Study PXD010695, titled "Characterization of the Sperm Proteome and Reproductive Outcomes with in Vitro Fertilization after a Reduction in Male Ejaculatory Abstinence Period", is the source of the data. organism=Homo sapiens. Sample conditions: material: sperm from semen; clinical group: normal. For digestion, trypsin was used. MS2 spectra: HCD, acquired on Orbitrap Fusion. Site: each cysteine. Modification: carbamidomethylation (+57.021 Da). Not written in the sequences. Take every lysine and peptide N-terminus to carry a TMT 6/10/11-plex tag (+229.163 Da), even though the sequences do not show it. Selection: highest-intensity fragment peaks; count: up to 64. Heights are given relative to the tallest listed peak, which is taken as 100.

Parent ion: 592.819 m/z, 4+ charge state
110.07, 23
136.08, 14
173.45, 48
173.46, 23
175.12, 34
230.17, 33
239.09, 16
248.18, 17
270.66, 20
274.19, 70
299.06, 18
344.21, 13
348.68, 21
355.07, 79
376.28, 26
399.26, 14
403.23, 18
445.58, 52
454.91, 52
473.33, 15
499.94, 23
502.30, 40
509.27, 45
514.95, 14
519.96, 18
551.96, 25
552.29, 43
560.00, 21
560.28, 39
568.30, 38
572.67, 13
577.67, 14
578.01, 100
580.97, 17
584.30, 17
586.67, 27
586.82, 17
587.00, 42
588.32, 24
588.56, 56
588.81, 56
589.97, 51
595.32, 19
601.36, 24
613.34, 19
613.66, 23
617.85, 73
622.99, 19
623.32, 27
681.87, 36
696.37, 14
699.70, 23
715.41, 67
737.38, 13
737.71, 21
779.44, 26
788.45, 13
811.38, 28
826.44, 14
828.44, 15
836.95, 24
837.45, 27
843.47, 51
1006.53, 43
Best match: NSHQN(+0.98)KGHYQNVVEVR
Reliability: 99%
Matched intensity: 56%
Bonds covered: 13 of 15
Species: Homo sapiens
Measured neutral mass: 2367.247 Da
Stretches of unproven order: S2-H3, K6-G7
Fragment matches:
immonium H 110.07
immonium Y 136.08
y1 175.12
cleaved tag 230.17
y2 274.19
b1 344.21
b4²⁺ 348.68
y3 403.23
b8³⁺ 454.91
y4 502.30
b9³⁺ 509.27
y11³⁺ 519.96
b10³⁺ 551.96
b10³⁺ isotope 552.29
b3 568.30
precursor-H2O⁴⁺ 588.32
precursor-NH3⁴⁺ 588.56
precursor-NH3⁴⁺ isotope 588.81
b11³⁺ 589.97
y5 601.36
b7²⁺ 613.34
b12³⁺ 622.99
b12³⁺ isotope 623.32
b8²⁺ 681.87
b4 696.37
y6 715.41
y11²⁺ 779.44
b5 811.38
y7-NH3 826.44
y12-NH3²⁺ 828.44
y12²⁺ 836.95
y12²⁺ isotope 837.45
y7 843.47
y8 1006.53